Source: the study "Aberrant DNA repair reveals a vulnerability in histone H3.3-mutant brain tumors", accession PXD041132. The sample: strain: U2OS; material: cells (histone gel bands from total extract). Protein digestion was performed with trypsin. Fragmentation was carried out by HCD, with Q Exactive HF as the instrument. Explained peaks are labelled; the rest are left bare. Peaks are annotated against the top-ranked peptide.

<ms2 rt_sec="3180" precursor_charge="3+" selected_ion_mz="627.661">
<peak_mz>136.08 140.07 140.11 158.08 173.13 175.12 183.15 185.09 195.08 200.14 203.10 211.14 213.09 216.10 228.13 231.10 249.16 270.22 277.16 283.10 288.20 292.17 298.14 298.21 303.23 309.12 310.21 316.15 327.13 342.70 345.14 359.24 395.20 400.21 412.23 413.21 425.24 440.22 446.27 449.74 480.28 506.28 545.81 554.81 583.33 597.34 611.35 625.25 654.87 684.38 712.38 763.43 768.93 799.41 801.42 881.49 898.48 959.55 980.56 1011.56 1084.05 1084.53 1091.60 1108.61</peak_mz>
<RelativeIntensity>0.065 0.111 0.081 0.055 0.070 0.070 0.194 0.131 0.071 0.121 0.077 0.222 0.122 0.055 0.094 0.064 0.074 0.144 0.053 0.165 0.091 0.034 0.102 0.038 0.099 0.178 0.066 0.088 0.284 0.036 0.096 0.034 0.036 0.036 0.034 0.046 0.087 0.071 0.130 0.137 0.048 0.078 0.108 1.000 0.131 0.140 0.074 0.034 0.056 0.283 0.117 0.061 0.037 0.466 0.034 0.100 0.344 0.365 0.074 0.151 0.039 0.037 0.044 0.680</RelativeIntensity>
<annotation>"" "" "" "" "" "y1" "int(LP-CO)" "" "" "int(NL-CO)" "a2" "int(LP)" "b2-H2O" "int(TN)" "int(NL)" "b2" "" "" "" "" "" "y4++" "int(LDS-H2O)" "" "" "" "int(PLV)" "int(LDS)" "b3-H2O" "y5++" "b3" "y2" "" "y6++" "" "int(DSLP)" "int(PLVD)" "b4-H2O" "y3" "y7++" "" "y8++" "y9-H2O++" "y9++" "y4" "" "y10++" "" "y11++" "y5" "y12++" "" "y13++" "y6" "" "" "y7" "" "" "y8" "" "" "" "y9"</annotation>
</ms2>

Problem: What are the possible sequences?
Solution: {"ETNLDSLPLVDTHSK[+56.0262]R": "90%"}

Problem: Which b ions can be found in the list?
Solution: b2 and b3.

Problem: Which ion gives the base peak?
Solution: m/z 554.81 represents y9++, namely the last 9 residues (PLVDTHSKR), charge 2+.

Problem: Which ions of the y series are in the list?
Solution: y1, y2, y3, y4, y5, y6, y7, y8, y9, y10, y11, y12 and y13.

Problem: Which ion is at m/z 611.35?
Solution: At m/z 611.35: y10++, corresponding to the last 10 residues (LPLVDTHSKR), charge 2+.